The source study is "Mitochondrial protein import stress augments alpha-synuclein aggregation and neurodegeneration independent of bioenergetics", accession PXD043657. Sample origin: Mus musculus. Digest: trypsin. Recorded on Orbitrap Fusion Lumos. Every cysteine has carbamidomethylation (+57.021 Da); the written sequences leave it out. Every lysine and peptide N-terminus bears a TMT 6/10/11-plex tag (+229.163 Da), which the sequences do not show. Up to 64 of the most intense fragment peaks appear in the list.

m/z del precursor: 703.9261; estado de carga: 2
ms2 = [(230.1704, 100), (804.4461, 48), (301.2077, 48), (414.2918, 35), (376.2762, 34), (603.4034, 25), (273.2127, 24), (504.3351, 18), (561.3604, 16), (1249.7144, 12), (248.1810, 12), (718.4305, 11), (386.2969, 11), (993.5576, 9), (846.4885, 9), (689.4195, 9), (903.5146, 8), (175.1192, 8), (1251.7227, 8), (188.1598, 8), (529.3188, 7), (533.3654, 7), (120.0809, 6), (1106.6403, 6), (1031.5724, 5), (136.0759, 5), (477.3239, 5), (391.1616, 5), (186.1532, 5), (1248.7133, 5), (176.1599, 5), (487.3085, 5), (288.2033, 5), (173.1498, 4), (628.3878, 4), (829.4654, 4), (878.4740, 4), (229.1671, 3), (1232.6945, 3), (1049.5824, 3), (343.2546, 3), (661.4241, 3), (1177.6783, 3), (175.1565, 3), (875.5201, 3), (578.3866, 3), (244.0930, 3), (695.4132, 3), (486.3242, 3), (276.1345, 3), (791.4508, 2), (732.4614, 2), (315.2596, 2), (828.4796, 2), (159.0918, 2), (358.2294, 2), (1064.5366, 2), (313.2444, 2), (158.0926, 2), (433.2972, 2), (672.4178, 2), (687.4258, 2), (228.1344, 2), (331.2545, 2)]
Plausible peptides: {"ALFQDVQK": "very high, 99%"}
Modifications: only the fixed ones
Cleavages seen: 7 of 7
Order taken from the database: none
Peaks accounted for:
376.2762 → y1+
504.3351 → y2+
603.4034 → y3+
718.4305 → y4+
846.4885 → y5+
993.5576 → y6+
1106.6403 → y7+
301.2077 → b1+
414.2918 → b2+
561.3604 → b3+
689.4195 → b4+
804.4461 → b5+
903.5146 → b6+
1031.5724 → b7+
486.3242 → y2-H2O+
487.3085 → y2-NH3+
828.4796 → y5-H2O+
829.4654 → y5-NH3+
273.2127 → a1+
386.2969 → a2+
533.3654 → a3+
661.4241 → a4+
875.5201 → a6+
695.4132 → p-NH3++
228.1344 → internal-VQ
244.0930 → internal-QD
276.1345 → internal-FQ
391.1616 → internal-FQD
120.0809 → immonium F
230.1704 → cleaved tag